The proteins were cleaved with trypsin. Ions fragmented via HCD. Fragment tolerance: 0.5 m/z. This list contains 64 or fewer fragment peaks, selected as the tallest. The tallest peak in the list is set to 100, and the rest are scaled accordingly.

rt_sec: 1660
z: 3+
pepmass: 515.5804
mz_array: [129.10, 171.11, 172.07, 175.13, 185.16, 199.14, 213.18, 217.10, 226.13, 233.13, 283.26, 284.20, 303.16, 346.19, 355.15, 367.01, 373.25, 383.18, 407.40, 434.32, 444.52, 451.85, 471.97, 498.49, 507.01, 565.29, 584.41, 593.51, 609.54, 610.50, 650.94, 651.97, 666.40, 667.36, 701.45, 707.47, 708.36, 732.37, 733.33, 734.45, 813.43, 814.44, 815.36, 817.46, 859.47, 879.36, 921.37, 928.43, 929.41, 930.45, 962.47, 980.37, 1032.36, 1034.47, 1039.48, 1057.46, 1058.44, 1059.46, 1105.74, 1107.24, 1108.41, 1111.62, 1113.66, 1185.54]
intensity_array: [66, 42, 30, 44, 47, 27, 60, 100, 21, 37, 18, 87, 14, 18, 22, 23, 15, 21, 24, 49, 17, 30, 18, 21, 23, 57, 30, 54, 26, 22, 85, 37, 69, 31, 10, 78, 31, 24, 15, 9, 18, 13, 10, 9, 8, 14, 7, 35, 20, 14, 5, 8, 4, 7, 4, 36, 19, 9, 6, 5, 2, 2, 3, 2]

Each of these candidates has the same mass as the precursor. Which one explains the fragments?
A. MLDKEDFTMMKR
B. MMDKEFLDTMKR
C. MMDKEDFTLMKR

Answer: A
Matched b and y ions per candidate: 19 for A, 7 for B and 7 for C.

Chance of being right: 99%
Fragment annotation: y1 at 175.13, a2 at 217.10, y4++ at 283.26, y2 at 303.16, b6++ at 367.01, y6++ at 407.40, y3 at 434.32, y11+++ at 471.97, y4 at 565.29, y9-H2O++ at 584.41, y9++ at 593.51, y10++ at 650.94, y5 at 666.40, y5 isotope at 667.36, y11++ at 707.47, b6 at 732.37, b6 isotope at 733.33, y6 at 813.43, b7 at 879.36, y7 at 928.43, y7 isotope at 929.41, b8-H2O at 962.47, b8 at 980.37, y8-H2O at 1039.48, y8 at 1057.46, y8 isotope at 1058.44, b9 at 1111.62, y9 at 1185.54